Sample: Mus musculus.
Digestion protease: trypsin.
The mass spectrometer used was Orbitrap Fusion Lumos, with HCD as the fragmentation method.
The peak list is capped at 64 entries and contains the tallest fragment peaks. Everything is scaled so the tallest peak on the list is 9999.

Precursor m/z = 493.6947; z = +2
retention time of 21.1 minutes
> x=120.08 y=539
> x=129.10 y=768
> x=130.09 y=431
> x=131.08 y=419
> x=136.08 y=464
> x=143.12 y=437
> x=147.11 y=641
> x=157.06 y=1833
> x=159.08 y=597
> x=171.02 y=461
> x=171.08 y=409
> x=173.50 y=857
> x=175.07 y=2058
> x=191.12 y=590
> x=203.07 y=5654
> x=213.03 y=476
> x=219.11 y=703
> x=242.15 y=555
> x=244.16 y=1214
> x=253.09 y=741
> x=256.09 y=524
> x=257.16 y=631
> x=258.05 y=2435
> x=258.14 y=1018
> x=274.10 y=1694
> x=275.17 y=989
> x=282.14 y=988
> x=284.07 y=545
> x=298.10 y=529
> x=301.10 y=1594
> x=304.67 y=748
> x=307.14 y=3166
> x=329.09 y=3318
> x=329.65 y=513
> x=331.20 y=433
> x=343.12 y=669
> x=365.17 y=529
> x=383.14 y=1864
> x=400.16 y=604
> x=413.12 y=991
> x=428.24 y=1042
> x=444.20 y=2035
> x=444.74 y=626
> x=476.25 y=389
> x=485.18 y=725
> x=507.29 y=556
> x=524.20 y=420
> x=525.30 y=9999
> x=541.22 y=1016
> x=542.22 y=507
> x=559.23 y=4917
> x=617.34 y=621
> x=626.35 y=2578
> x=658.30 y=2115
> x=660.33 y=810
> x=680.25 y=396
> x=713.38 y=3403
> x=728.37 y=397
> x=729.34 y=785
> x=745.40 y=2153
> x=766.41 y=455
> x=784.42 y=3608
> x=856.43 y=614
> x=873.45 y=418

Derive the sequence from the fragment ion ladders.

The precursor is at m/z 493.6947, its charge is 2+, and its neutral mass is 985.375 Da.

y ions: C-terminus first, starting mass water plus a proton (19.018):
y1 147.11: +128.09 = K
y2 307.14: +160.03 = C(+57.02)
y3 444.20: +137.06 = H
y4 559.23: +115.03 = D
y5 658.30: +99.07 = V
y6 729.34: +71.04 = A
Difference between MH+ and the last y ion: 257.04 = an unread stretch

Take a proton (1.007) as the start and read the b series from the N-terminus:
b(n) 258.05: +257.04 = an unread stretch
b(n) 329.09: +71.04 = A
b(n) 680.25: +351.16 = an unread stretch
Beyond the last b ion, up to the whole peptide (MH+, less water): 288.12 = a gap that may be C(+57.02) + K (this step gives no order)

Together the steps give {257.04}AVDHC(cam)K, with each open stretch written as its mass.

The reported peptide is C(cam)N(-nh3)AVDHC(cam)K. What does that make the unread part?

- C(cam)N(-nh3): calculated 257.047, observed 257.04
The whole peptide comes to 985.375 Da, against 985.375 measured.

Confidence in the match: 0.90
What each peak is: y1 at 147.11, y2 at 307.14, y3 at 444.20, y4 at 559.23, y5 at 658.30, y5++ at 329.65, y6 at 729.34, y6++ at 365.17, b2 at 258.05, b3 at 329.09, b6 at 680.25, y1-H2O at 129.10, y1-NH3 at 130.09, y4-H2O at 541.22, a3 at 301.10, p-NH3++ at 485.18, int. DHC(cam) at 413.12